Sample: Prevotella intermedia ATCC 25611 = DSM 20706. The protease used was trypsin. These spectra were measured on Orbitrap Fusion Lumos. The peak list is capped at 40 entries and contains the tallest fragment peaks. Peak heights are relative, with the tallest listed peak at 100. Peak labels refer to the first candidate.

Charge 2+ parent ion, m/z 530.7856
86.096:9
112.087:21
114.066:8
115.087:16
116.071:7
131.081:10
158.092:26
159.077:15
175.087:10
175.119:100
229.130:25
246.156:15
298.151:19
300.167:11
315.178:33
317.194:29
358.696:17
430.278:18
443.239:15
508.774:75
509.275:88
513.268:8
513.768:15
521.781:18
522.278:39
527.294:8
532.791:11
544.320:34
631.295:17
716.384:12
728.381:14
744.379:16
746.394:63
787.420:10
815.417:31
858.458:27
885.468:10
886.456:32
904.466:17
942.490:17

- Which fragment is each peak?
  175.119 is y1 +R, 246.156 is y2 +A, 317.194 is y3 +A, 430.278 is y4 +L, 544.320 is y5 +N, 746.394 is y6 +W[Oxidation], 159.077 is b2 +TG, 315.178 is b3 +R, 631.295 is b5 +W[Oxidation]N, 744.379 is b6 +L, 815.417 is b7 +A, 886.456 is b8 +A, 158.092 is y1-NH3, 229.130 is y2-NH3, 300.167 is y3-NH3, 527.294 is y5-NH3, 885.468 is y7-NH3, 443.239 is y7-NH3(2+), 942.490 is y8-NH3, 298.151 is b3-NH3, 131.081 is a2, 716.384 is a6, 787.420 is a7, 858.458 is a8, 521.781 is parent-H2O(2+), 522.278 is parent-NH3(2+), 86.096 is L/I immonium, 112.087 is R-NH3 immonium

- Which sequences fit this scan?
  TGRW[Oxidation]NLAAR [90%]

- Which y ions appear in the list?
  y1, y2, y3, y4, y5 and y6.

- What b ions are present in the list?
  b2, b3, b5, b6, b7 and b8.

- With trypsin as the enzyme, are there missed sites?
  The sequence shows 1: after R3.

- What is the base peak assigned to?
  The peak at m/z 175.119 is y1: the last residue (R), charge 1+.